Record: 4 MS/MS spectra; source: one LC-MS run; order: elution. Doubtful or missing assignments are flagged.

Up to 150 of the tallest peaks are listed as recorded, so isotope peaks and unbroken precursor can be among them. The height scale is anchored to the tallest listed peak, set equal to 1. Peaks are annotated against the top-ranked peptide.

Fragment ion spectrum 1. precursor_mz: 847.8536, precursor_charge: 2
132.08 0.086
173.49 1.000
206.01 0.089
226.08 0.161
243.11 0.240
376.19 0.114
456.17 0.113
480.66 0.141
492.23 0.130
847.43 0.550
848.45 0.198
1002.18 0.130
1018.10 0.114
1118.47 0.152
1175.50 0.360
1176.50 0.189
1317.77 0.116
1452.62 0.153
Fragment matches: y4 = 376.19; y12 = 1118.47; y13 = 1175.50; b2 = 243.11; b2-NH3 = 226.08; y13 isotope = 1176.50
Peptide candidates:
  NQGGYGGSSSSSSYGSGR (prob. 60%)

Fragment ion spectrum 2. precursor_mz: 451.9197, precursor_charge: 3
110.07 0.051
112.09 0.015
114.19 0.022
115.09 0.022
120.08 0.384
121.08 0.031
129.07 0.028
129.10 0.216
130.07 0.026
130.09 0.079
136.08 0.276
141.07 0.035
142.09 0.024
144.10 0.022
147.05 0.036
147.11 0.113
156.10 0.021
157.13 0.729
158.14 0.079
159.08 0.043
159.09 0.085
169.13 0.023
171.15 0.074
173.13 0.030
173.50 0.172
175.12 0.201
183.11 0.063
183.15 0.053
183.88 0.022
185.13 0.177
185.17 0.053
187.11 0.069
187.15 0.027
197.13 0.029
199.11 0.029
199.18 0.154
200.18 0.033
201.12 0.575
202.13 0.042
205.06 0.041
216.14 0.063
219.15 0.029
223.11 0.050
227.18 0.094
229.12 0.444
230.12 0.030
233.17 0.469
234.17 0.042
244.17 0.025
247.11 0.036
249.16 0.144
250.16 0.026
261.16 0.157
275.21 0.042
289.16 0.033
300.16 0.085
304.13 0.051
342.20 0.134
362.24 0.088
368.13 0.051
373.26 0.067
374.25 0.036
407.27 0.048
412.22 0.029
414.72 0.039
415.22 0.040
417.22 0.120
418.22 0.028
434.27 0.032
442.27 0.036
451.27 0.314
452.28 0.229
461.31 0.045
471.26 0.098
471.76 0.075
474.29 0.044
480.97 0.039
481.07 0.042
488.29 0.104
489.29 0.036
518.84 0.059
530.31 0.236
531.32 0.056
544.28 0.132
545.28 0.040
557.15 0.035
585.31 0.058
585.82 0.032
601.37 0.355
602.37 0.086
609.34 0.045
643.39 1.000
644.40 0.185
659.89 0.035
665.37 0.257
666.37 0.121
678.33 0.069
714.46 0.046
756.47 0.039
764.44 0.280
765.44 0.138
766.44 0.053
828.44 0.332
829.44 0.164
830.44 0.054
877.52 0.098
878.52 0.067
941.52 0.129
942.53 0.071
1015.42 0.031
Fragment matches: y1 = 147.11; y2 = 275.21; y3 = 362.24; y4 = 461.31; y6 = 665.37; y7 = 828.44; y7++ = 414.72; y8 = 941.52; y8++ = 471.26; y10++ = 585.31; b2 = 185.13; b3 = 300.16; y1-H2O = 129.10; y1-NH3 = 130.09; y6-CH4SO = 601.37; y7-CH4SO = 764.44; y8-CH4SO = 877.52; a2 = 157.13; internal-GM[+15.9949]V = 304.13; internal-LDL = 342.20; internal-YGM[+15.9949] = 368.13; Imm-Y = 136.08; a2 isotope = 158.14; y7++ isotope = 415.22; y8++ isotope = 471.76; y10++ isotope = 585.82; y6-CH4SO isotope = 602.37; y6 isotope = 666.37; y7-CH4SO isotope = 765.44; y7-CH4SO 2nd isotope = 766.44; y7 isotope = 829.44; y7 2nd isotope = 830.44; y8 isotope = 942.53
Peptide candidates:
  ALDLLYGM[+15.9949]VSKK (prob. 99%)
Organism: Homo sapiens
Order not fixed by the main ion series: A1-L2, G7-M8
Another precursor seems to contribute: FILIQNR/2 at m/z 452.27, with y1 = 175.12; b2 = 261.16; y2 = 289.16; y3 = 417.22; y4 = 530.31; y5 = 643.39; y6 = 756.47

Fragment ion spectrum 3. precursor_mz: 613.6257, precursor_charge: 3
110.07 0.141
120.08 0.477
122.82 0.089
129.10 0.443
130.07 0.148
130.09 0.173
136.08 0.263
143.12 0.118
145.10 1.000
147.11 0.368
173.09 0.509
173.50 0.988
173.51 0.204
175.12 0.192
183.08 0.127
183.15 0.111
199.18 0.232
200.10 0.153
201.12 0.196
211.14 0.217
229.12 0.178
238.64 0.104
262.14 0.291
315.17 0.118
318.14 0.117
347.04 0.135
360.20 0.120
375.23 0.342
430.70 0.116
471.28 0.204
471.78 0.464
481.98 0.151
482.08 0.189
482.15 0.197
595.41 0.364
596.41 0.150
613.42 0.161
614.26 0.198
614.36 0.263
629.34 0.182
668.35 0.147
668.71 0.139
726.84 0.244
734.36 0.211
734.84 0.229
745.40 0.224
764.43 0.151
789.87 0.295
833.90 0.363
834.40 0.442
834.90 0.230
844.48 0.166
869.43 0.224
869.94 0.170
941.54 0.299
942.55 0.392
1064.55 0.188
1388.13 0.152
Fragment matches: y1 = 147.11; y2 = 262.14; y3 = 375.23; y6 = 764.43; y8 = 1064.55; y11++ = 734.36; y13++ = 833.90; b2 = 173.09; y1-H2O = 129.10; y1-NH3 = 130.09; y4-NH3 = 471.28; y12-NH3++ = 789.87; a2 = 145.10; Imm-H = 110.07; Imm-F = 120.08; Imm-Y = 136.08; y13++ isotope = 834.40; y13++ 2nd isotope = 834.90
Peptide candidates:
  TAAQC[+58.0055]LEHYEFLLDK (prob. 90%)
Organism: Homo sapiens
Order not fixed by the main ion series: T1-A2, A3-Q4, C5-E7, H8-Y9, E10-L12

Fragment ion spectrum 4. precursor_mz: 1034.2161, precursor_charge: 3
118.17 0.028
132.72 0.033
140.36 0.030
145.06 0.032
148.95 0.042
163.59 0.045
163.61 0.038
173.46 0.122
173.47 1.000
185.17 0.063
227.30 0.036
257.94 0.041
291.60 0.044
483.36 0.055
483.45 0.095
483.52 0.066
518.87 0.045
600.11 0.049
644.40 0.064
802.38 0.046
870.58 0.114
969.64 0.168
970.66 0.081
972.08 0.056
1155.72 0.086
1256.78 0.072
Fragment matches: y6 = 644.40; y8 = 870.58; y9 = 969.64; y11 = 1155.72; y12 = 1256.78; y19++ = 972.08; b7 = 802.38; a2 = 185.17
Peptide candidates:
  VLC[+58.0055]ELADLQDKEVGDGTTSVVIIAAELLK (prob. 60%)

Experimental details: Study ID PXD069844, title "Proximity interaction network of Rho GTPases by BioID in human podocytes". The biological source of the sample is Homo sapiens. BioID proximity labelling in immortalized human podocytes with BirA-tagged RhoA, Rac1 and Cdc42 baits. Baits cover wild-type, nucleotide-free and constitutively active forms to map interactors of each nucleotide state. Sample conditions: material: immortalized podocytes, streptavidin pulldown; treatment: BioID bait Cdc42; genotype: wild type. Protease for the digest: trypsin. Mass spectrometer used: Orbitrap Fusion.